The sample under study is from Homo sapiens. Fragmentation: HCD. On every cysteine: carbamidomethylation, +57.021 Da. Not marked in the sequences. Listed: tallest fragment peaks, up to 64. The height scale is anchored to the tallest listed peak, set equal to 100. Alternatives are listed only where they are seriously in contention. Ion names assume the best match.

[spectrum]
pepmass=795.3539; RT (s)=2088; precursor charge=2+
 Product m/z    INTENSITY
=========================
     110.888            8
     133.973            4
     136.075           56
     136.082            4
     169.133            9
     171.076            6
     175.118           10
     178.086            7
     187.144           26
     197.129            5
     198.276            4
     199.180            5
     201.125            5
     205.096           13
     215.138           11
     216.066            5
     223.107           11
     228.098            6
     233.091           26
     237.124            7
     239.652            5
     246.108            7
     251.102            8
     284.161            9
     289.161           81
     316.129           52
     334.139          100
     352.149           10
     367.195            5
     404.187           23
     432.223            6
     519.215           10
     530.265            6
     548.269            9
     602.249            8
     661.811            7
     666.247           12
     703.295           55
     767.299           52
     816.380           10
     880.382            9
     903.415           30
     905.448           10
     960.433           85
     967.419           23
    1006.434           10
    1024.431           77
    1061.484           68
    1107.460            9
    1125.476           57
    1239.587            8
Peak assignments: b3-H2O = 334.139 | y9-CH4SO = 960.433 | y2 = 289.161 | y9 = 1024.431 | y10-CH4SO = 1061.484 | y10 = 1125.476 | Y immonium = 136.075 | y6-CH4SO = 703.295 | y6 = 767.299 | y8-CH4SO = 903.415 | int TL-CO = 187.144 | b2-H2O = 233.091 | y8 = 967.419 | y3 = 404.187 | y5 = 666.247 | a2 = 223.107 | int TL = 215.138 | y1 = 175.118 | y7-CH4SO = 816.380 | b3 = 352.149 | y4 = 519.215 | y9-H2O = 1006.434 | b5-H2O = 548.269 | y10-H2O = 1107.460 | y7 = 880.382 | b2 = 251.102 | y5-CH4SO = 602.249 | int TGS = 246.108 | int TGS-H2O = 228.098 | int SL = 201.125 | int TL-H2O = 197.129
Ranked matches:
1. YSTLTGSLTM(ox)DDNR	confident, 99%
PTMs: oxidation on M10
Chemical formula: C64H104N18O27S
Measured neutral mass: 1588.693 Da